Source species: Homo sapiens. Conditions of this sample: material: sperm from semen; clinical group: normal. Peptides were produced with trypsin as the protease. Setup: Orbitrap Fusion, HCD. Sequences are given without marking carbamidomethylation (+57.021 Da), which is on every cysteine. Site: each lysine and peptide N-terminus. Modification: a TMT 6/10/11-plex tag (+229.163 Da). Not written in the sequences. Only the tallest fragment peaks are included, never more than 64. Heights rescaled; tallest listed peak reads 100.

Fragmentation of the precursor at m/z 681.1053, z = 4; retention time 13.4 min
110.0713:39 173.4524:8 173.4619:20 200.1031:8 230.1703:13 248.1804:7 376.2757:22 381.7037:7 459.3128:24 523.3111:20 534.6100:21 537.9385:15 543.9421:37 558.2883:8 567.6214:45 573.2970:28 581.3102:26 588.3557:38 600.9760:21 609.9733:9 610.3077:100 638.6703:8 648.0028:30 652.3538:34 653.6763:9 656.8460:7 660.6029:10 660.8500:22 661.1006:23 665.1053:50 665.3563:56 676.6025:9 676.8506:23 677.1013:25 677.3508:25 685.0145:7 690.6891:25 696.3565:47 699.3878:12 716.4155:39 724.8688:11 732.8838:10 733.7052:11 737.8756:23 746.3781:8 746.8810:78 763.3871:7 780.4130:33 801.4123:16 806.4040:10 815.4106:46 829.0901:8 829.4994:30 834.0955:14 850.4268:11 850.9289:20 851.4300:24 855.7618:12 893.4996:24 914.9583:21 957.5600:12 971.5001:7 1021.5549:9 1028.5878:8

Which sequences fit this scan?
ESNEKDTETHAQLQEM[Oxidation]K (prob. 99%)

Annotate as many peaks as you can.
| m/z | ion |
|---|---|
| 610.3077 | b12³⁺ |
| 746.8810 | b9²⁺ |
| 665.3563 | p-CH4SO⁴⁺ iso1 |
| 665.1053 | p-CH4SO⁴⁺ |
| 696.3565 | b8²⁺ |
| 815.4106 | b10²⁺ |
| 567.6214 | b11³⁺ |
| 716.4155 | y4-CH4SO |
| 110.0713 | immonium H |
| 588.3557 | y3-CH4SO |
| 543.9421 | b10³⁺ |
| 652.3538 | y3 |
| 780.4130 | y4 |
| 648.0028 | b13³⁺ |
| 829.4994 | y5-CH4SO |
| 581.3102 | b6²⁺ |
| 690.6891 | b14³⁺ |
| 677.1013 | p-NH3⁴⁺ iso1 |
| 677.3508 | p-NH3⁴⁺ iso2 |
| 893.4996 | y5 |
| 459.3128 | y2-CH4SO |
| 851.4300 | b11²⁺ iso1 |
| 676.8506 | p-NH3⁴⁺ |
| 737.8756 | b9-H2O²⁺ |
| 376.2757 | y1 |
| 914.9583 | b12²⁺ |
| 850.9289 | b11²⁺ |
| 523.3111 | y2 |
| 230.1703 | cleaved tag |
| 957.5600 | y6-CH4SO |
| 733.7052 | b15³⁺ |
| 806.4040 | b10-H2O²⁺ |
| 1021.5549 | y6 |
| 676.6025 | p-H2O⁴⁺ |
| 1028.5878 | b5-H2O |
| 200.1031 | int(AQ) |
| 656.8460 | y9-H2O²⁺ |
| 763.3871 | y4-NH3 |
| 381.7037 | y4-H2O²⁺ |
| 971.5001 | b13²⁺ |

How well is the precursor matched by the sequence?
Calculation gives m/z 681.1047, hence an error of +0.9 ppm.

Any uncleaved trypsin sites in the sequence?
Missed cleavages: 1; C-terminal to K5.

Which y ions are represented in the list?
y1, y2, y3, y4, y5 and y6.